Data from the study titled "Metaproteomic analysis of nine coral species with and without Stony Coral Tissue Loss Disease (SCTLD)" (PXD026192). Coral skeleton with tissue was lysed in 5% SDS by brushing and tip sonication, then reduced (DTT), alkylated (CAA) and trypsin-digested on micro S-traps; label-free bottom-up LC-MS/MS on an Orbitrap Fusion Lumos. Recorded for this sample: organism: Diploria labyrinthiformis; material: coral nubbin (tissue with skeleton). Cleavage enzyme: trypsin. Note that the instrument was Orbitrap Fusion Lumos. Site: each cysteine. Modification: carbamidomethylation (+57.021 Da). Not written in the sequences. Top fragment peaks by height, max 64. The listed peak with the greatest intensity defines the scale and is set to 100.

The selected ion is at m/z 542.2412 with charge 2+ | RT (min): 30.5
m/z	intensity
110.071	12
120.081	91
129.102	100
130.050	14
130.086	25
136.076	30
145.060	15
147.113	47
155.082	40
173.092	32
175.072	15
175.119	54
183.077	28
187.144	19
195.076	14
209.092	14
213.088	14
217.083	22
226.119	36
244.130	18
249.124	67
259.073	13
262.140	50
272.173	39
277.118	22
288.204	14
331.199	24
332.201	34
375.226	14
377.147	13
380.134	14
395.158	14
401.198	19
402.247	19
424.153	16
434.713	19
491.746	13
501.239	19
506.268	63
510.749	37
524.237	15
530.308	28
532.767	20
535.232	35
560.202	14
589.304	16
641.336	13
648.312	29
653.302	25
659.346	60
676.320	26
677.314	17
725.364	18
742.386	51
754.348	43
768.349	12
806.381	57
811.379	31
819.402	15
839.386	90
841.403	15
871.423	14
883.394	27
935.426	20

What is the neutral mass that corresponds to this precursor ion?
By the relation M = (m/z − 1.00728) × 2, M is 1082.468 Da.

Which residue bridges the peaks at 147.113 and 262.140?
gap=115.027; residue=aspartate (D); residue mass=115.027

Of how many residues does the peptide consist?
Residue count: 9.

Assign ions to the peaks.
{"129.102": "y1-H2O", "130.086": "y1-NH3", "147.113": "y1", "173.092": "a2", "183.077": "b2-H2O", "244.130": "y2-H2O", "262.140": "y2", "375.226": "y3", "380.134": "internal TM(ox)M", "506.268": "y4", "560.202": "b5-H2O", "589.304": "y5-CH4SO", "653.302": "y5", "754.348": "y6", "883.394": "y7"}

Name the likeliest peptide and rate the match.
{"EAETM(ox)MLDK": "98%"}

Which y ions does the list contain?
y1, y2, y3, y4, y5, y6 and y7.

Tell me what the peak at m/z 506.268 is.
That's y4 at m/z 506.268, in other words the last 4 residues (MLDK), charge 1+.

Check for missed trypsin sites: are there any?
None present.